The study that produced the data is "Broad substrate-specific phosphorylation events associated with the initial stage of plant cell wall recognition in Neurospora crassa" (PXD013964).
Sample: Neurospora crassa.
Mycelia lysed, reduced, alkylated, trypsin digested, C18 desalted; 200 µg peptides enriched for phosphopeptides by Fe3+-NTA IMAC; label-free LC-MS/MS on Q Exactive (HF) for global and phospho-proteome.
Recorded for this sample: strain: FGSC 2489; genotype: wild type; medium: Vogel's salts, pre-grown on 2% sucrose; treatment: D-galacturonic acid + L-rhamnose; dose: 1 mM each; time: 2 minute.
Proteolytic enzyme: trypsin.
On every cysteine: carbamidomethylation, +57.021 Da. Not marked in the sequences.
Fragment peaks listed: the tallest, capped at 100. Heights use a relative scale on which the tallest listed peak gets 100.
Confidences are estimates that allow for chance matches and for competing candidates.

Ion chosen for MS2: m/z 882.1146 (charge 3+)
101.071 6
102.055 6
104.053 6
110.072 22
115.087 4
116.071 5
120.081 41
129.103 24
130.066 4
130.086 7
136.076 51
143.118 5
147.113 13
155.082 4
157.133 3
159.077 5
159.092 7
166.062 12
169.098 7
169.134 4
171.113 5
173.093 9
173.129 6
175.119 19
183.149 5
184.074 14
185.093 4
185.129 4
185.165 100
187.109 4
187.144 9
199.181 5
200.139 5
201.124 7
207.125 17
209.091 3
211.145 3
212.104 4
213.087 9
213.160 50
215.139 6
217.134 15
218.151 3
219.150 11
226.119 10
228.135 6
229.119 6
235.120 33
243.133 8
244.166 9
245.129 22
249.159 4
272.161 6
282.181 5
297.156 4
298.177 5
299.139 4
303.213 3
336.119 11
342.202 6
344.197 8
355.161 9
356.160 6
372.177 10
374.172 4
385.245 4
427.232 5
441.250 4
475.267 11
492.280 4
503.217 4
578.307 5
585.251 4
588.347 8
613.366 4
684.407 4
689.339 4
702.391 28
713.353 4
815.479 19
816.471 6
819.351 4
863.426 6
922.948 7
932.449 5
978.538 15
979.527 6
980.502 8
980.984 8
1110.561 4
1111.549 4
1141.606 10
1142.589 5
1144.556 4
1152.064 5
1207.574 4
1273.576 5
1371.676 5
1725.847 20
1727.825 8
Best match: LVEPFVPHPQETEYYININSVR (confidence 99%)
Molecular formula: C122H182N30O36
Calculated mass: 2643.3333 Da
Precursor mass error: -4.3 ppm
Matched intensity: 61%
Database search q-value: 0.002
Protein match: ATP citrate synthase (NCU06783, V5IN52)
Location: 125-146
Taxon: Neurospora crassa
Measured neutral mass: 2643.322 Da
Peaks accounted for: 175.12: y1, 475.27: y4, 588.35: y5, 702.39: y6, 815.48: y7, 978.54: y8, 1141.61: y9, 1725.85: y14, 863.43: y14 2+, 213.16: b2, 342.20: b3, 344.20: y3-NH3, 922.95: y15-H2O 2+, 185.17: a2, 169.10: int(SV-H2O), 187.11: int(SV), 200.14: int(IN-CO), 201.12: int(VE-CO), 207.13: int(PH-CO), 217.13: int(PF-CO), 226.12: int(PQ), 228.14: int(IN), 229.12: int(VE), 235.12: int(PH), 245.13: int(PF), 355.16: int(PQE), 356.16: int(EPF-H2O), 374.17: int(EPF), 441.25: int(PFVP), 578.31: int(PFVPH), 585.25: int(PQETE), 101.07: imm(Q), 102.06: imm(E), 110.07: imm(H), 120.08: imm(F), 136.08: imm(Y)